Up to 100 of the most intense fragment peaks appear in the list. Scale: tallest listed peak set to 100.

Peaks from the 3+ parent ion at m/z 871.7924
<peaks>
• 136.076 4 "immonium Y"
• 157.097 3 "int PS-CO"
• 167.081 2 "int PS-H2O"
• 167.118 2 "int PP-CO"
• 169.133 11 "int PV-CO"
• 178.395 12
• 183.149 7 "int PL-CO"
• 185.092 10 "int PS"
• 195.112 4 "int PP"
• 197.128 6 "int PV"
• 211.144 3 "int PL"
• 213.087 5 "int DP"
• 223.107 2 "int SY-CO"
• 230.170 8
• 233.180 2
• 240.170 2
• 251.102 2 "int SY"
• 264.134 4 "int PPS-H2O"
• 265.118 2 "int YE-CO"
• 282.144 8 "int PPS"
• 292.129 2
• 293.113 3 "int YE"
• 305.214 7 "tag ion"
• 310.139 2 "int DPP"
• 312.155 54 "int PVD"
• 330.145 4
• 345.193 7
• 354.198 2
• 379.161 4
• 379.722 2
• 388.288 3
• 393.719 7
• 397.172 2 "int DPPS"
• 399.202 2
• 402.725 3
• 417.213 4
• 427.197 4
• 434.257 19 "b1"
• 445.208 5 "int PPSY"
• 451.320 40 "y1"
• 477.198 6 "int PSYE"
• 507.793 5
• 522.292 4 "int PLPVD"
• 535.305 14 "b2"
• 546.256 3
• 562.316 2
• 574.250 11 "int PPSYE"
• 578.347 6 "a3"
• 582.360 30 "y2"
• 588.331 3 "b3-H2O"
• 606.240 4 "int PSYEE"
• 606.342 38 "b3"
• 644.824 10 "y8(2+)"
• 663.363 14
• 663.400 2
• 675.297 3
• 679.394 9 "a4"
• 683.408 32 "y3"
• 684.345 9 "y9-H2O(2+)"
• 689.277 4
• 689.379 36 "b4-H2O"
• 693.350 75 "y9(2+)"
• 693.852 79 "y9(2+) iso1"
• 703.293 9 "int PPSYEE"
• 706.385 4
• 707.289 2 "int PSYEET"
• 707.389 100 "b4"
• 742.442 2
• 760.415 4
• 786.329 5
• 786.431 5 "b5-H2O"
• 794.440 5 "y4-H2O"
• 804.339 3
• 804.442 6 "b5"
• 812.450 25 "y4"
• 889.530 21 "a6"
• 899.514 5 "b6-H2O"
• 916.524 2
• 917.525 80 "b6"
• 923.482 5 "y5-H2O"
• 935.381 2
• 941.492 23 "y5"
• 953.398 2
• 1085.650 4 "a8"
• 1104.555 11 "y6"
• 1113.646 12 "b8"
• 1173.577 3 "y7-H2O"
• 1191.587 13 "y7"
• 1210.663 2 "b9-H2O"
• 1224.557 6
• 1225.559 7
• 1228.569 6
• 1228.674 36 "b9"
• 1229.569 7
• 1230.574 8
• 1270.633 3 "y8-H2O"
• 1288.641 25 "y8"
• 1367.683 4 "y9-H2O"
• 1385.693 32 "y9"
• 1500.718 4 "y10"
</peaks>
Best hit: [+304.2071]-ETATPLPVDPPSYEETMK[+304.2071], 0.99
Modified residues: a TMTpro tag on the N-terminus and a TMTpro tag on K18; Elemental formula: C104[13C]14H187N21[15N]4O38S; Theoretical neutral mass: 2612.3541 Da; Mass error: +0.5 ppm; Intensity explained: 86%; Backbone bonds with an ion: 16 of 17; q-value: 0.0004; Neutral mass: 2612.355 Da; Order taken from the database: P7-V8

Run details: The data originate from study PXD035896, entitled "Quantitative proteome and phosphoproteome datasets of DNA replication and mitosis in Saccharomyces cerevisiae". Sample: Saccharomyces cerevisiae. Experimental condition: strain: W303; material: cells; genotype: wild type; medium: YEPD (yeast extract, peptone, glucose); method: TMT isobaric labelling. The proteins underwent trypsin digestion. Ions fragmented via HCD.